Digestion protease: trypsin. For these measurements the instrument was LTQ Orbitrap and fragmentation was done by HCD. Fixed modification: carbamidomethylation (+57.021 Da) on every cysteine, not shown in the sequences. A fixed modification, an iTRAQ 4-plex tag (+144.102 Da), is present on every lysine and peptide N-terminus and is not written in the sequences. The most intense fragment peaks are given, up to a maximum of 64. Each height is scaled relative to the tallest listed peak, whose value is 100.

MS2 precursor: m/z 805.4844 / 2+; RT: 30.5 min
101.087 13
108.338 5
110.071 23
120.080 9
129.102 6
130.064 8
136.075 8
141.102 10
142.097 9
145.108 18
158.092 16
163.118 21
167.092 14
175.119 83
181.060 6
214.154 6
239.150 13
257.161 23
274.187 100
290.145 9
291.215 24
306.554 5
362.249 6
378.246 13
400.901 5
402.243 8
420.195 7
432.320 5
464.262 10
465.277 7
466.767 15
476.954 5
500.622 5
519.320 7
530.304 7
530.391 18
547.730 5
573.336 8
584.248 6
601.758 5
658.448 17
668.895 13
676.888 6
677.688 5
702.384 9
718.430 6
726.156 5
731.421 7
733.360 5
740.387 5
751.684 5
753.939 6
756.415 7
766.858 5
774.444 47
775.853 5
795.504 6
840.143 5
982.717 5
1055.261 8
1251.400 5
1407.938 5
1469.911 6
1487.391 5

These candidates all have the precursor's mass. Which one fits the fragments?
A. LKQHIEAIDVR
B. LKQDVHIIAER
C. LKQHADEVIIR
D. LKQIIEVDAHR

(A)
b and y ions that find a matching peak: 11 for A, 5 for B, 6 for C and 5 for D.

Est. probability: 0.99
Peak labels: imm. H (110.071), intact tag (145.108), y1-17 (158.092), y1 (175.119), y2-17 (257.161), y2 (274.187), b6^2 (519.320), b2 (530.391), y5 (573.336), b3 (658.448), b9^2 (668.895), y10^2 (676.888), y6 (702.384), b10^2 (718.430), b4 (795.504)